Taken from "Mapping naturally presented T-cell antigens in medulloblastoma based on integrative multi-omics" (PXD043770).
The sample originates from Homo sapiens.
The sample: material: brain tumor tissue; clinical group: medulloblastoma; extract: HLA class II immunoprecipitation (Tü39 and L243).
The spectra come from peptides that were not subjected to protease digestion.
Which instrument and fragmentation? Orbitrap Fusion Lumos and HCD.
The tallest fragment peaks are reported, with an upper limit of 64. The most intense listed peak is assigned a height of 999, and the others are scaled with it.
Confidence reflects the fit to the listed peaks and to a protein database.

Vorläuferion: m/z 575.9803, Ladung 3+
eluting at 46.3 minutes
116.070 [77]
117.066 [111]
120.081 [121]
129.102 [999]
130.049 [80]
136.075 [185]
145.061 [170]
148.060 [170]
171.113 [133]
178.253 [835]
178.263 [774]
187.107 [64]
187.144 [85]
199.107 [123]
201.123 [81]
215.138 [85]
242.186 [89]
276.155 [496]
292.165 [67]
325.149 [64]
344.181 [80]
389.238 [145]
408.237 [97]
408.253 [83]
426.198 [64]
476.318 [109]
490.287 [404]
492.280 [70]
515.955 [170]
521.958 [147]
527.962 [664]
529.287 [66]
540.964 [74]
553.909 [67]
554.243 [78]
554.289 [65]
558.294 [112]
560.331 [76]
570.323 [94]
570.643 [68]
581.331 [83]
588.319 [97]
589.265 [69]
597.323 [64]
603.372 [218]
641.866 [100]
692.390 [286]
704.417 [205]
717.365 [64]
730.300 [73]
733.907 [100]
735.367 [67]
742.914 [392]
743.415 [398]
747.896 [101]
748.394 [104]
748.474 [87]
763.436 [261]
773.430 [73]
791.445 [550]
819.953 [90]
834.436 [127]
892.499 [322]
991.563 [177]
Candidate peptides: {"SGPTTYKVTSTLTIKE": "very strong"}
PTMs: none; Chemical formula: C76H128N18O27; Calculated monoisotopic mass: 1724.9196 Da; Precursor error: -0.3 ppm; Order not fixed by the main ion series: none
Matched peaks:
148.06	y1
276.16	y2
389.24	y3
490.29	y4
603.37	y5
704.42	y6
791.45	y7
892.50	y8
991.56	y9
560.33	y10^2+
641.87	y11^2+
692.39	y12^2+
742.91	y13^2+
527.96	y14^3+
819.95	y15^2+
145.06	b2
735.37	b7
834.44	b8
130.05	y1-H2O
733.91	y13-H2O^2+
325.15	b4-H2O
426.20	b5-H2O
589.27	b6-H2O
117.07	a2
171.11	internal PT-CO
187.14	internal TL-CO
199.11	internal PT
201.12	internal VT
215.14	internal TL
242.19	internal IK
292.17	internal YK
492.28	internal TYKV
136.08	Imm-Y
743.42	y13^2+ isotope